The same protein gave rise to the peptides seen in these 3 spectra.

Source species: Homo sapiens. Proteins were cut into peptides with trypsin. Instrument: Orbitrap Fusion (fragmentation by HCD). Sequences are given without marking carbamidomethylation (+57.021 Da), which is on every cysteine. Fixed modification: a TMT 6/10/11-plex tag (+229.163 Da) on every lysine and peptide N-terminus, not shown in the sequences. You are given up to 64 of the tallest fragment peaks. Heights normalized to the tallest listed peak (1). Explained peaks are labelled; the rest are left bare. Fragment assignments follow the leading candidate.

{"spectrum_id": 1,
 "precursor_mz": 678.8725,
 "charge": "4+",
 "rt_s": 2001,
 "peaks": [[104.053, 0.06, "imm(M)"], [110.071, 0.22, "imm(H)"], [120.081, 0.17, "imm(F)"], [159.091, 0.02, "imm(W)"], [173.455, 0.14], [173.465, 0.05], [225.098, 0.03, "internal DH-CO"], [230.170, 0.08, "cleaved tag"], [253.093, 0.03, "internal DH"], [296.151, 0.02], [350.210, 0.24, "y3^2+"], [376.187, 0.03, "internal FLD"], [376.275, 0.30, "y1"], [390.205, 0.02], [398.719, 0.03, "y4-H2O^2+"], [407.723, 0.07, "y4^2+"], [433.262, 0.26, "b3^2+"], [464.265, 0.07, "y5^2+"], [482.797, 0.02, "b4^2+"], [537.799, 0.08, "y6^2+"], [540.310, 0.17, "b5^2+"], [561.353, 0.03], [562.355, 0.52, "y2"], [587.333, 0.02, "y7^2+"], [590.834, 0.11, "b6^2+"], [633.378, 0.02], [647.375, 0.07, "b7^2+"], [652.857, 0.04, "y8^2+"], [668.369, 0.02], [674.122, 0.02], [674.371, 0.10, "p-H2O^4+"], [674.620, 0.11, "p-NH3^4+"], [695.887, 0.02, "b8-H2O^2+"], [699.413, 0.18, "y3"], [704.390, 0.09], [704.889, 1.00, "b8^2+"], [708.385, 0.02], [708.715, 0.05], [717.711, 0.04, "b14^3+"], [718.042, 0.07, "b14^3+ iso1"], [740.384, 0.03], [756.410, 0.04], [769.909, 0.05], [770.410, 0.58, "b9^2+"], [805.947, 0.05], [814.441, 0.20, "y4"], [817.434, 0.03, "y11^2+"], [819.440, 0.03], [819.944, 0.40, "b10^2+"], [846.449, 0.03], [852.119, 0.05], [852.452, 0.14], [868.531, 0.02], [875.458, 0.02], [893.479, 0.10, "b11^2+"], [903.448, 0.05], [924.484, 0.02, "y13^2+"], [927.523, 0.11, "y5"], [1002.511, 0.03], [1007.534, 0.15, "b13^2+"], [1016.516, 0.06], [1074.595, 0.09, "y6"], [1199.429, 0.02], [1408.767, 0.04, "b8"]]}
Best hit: KYDVDTLDMVFLDHWK
ID confidence: confident
Runners-up: none in contention

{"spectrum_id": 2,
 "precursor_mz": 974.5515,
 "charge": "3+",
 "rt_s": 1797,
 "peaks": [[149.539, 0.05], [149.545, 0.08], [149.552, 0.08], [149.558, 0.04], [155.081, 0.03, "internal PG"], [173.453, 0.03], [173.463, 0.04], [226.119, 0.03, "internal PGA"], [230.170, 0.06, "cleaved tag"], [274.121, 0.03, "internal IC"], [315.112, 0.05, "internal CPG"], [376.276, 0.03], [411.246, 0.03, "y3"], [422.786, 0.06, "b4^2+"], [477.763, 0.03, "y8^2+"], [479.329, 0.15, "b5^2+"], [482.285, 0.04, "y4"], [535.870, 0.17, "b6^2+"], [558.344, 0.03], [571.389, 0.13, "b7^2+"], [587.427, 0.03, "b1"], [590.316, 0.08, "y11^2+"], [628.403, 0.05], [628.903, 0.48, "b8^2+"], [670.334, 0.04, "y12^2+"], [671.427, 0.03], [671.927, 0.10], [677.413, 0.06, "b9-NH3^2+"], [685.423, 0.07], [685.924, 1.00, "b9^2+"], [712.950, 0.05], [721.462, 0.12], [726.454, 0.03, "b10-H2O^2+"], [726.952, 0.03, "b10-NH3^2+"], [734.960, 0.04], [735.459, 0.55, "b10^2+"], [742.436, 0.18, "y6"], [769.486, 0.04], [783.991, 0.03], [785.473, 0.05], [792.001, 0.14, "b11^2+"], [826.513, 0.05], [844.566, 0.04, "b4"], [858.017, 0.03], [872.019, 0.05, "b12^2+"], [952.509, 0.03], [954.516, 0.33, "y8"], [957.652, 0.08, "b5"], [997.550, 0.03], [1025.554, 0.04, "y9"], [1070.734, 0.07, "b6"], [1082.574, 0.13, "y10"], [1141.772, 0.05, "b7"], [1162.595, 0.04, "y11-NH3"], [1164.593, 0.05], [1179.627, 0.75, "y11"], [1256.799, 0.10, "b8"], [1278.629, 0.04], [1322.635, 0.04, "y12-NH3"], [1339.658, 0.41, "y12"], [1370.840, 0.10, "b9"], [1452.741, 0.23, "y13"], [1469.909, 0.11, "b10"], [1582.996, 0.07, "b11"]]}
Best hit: KGTVLLADNVICPGAPDFLAHVR
ID confidence: confident
Runners-up: none in contention
Another precursor seems to contribute: QSIINPDWNFEK/2 at m/z 975.03, with 376.276 (y1), 558.344 (b3), 671.427 (b4), 785.473 (b5), 952.509 (y5), 997.550 (b7), 1164.593 (y7), 1278.629 (y8)

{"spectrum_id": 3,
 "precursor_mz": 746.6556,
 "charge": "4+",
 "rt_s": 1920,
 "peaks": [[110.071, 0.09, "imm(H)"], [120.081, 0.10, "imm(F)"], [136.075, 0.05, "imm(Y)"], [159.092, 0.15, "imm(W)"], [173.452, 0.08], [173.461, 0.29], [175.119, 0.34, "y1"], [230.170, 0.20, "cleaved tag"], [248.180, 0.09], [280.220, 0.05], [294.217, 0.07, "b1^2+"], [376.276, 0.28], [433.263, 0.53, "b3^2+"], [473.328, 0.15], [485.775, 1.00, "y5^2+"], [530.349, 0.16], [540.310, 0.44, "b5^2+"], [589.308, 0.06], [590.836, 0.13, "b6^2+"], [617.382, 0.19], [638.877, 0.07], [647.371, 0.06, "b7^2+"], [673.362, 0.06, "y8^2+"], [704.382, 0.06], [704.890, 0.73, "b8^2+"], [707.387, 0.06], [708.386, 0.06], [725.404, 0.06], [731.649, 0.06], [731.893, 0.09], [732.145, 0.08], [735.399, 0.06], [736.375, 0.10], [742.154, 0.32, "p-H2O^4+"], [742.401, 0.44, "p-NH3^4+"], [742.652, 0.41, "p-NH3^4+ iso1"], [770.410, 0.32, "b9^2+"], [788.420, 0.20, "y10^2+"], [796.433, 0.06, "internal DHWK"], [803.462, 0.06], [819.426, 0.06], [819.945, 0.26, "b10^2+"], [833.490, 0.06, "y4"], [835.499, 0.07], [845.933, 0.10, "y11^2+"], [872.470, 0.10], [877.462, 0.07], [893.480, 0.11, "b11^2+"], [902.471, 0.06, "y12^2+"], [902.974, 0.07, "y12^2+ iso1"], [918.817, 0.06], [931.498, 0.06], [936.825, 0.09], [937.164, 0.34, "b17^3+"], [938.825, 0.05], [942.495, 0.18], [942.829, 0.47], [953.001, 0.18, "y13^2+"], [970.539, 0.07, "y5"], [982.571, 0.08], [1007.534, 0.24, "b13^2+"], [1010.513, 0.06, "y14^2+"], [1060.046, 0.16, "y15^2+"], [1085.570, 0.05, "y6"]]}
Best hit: KYDVDTLDMVFLDHWKDR
ID confidence: confident
Runners-up: none in contention

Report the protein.
Catechol O-methyltransferase (COMT, P21964).

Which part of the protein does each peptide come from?
KYDVDTLDMVFLDHWK (179-194), KYDVDTLDMVFLDHWKDR (179-196), KGTVLLADNVICPGAPDFLAHVR (212-234).

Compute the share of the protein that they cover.
15%, that is 41 of 271 residues.